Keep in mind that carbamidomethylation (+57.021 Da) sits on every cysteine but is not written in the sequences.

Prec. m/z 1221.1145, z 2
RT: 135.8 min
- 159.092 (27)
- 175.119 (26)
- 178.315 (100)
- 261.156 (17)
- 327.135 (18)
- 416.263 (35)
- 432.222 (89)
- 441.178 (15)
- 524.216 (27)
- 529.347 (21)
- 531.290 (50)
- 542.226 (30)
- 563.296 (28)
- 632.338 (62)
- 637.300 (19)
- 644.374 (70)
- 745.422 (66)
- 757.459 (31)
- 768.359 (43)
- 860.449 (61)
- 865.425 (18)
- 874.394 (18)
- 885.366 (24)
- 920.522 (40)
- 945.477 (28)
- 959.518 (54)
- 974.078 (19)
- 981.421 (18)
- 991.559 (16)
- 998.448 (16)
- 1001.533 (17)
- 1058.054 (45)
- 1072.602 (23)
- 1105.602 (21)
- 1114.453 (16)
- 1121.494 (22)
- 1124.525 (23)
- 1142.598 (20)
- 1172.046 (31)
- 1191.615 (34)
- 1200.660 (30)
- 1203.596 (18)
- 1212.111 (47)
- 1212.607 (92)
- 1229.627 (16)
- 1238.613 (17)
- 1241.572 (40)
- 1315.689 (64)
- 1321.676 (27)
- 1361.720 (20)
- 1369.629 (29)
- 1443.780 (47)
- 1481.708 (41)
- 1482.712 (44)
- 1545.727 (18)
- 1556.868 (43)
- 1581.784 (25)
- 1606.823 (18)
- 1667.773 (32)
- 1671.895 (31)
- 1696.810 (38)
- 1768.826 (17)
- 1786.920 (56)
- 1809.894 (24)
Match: YYNTIDDLKDQIVDLTVGNNK
Confidence in the match: almost certain, 99%
Could also be: none close
Mods: none
Formula: C107H169N27O38
Precursor error: +0.9 ppm
Cleavages seen: 17 of 20
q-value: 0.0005
Species: Homo sapiens
Observed mass: 2440.214 Da
Peaks accounted for: {"y2": 261.156, "b2": 327.135, "y4": 432.222, "b3": 441.178, "b4-18": 524.216, "y5": 531.290, "b4": 542.226, "y6": 632.338, "b5-18": 637.300, "y7": 745.422, "y8": 860.449, "b7": 885.366, "y9": 959.518, "b8-17": 981.421, "b8": 998.448, "y19^2+": 1058.054, "y10": 1072.602, "y11": 1200.660, "parent-18^2+": 1212.111, "parent-17^2+": 1212.607, "b10": 1241.572, "y12": 1315.689, "b11": 1369.629, "y13": 1443.780, "b12": 1482.712, "y14": 1556.868, "b13": 1581.784, "y15": 1671.895, "b14": 1696.810, "y16": 1786.920, "b15": 1809.894}

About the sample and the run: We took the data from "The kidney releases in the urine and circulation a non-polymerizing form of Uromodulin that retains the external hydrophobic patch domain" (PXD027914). Species of origin: Homo sapiens. The sample: method: Orbitrap Fusion Lumos, trypsin digest, EThcD. The proteins had been digested by trypsin. The method of fragmentation was HCD.